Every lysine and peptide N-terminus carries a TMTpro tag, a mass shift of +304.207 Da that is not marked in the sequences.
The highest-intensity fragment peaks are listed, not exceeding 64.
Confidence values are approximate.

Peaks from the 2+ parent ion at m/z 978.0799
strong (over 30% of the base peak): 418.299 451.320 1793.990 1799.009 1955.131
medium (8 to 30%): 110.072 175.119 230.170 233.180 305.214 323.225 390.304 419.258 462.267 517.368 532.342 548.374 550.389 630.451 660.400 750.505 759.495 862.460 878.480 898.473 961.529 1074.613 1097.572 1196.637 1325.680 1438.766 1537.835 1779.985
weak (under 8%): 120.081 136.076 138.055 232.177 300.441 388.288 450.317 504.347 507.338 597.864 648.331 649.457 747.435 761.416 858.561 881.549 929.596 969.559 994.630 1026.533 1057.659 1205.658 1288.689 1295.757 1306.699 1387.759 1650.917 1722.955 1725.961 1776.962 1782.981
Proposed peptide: NLQSDVLMTVVK
Match probability: 0.99
Calculated mass: 1954.1418 Da; Matched intensity: 26%; From protein: ATP-dependent DNA/RNA helicase DHX36 (DHX36, Q9H2U1); Position in protein: 340-351; Taxon: Homo sapiens; Precursor neutral mass: 1954.145 Da; Order not fixed by the main ion series: none
Matched peaks:
* 305.214 = whole tag
* 419.258 = b1+
* 451.320 = y1+
* 504.347 = a2+
* 532.342 = b2+
* 550.389 = y2+
* 649.457 = y3+
* 660.400 = b3+
* 747.435 = b4+
* 750.505 = y4+
* 862.460 = b5+
* 881.549 = y5+
* 961.529 = b6+
* 969.559 = precursor-NH3++
* 994.630 = y6+
* 1074.613 = b7+
* 1205.658 = b8+
* 1288.689 = b9-H2O+
* 1295.757 = y9+
* 1306.699 = b9+
* 1387.759 = b10-H2O+

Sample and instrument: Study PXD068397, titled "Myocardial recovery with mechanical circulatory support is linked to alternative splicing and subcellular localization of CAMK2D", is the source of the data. The sample material stems from Homo sapiens. The digest was prepared with trypsin. Spectra from Q Exactive HF-X. Note that fragments of known charge are reported as if singly charged.